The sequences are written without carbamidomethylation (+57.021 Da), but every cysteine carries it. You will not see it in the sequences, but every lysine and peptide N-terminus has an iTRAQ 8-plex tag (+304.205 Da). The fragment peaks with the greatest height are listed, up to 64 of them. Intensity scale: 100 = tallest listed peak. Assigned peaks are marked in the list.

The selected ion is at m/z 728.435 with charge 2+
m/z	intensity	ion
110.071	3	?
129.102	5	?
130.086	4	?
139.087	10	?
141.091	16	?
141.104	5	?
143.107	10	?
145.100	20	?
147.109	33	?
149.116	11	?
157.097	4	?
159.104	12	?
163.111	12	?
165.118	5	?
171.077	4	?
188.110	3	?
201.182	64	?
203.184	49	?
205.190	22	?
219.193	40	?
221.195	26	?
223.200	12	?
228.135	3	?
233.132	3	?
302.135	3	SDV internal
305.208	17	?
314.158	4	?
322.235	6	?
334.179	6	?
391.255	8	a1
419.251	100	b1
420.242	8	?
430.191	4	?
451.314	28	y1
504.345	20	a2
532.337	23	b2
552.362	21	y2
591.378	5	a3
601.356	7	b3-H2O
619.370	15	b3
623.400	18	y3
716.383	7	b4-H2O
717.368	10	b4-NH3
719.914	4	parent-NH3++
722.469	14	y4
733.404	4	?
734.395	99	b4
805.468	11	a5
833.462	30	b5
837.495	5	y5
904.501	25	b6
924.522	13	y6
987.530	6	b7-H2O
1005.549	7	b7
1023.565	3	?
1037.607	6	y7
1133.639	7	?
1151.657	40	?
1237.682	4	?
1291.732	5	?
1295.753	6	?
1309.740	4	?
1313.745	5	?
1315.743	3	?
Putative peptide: NLSDVATK
Estimated confidence: 99%
Chemical formula: C49[13C]14H110N16[15N]2O20; Calculated monoisotopic mass: 1454.8554 Da; Explained intensity: 49%; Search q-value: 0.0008; Precursor neutral mass: 1454.855 Da; Stretches of unproven order: none

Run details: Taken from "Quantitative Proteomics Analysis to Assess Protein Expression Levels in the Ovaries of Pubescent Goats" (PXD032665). Species of origin: Capra hircus. Conditions of this sample: strain: Anhui white goat; material: ovary; itraq mix: prepubertal and pubertal ovaries. The protease used was trypsin. The instrument used was Q Exactive HF.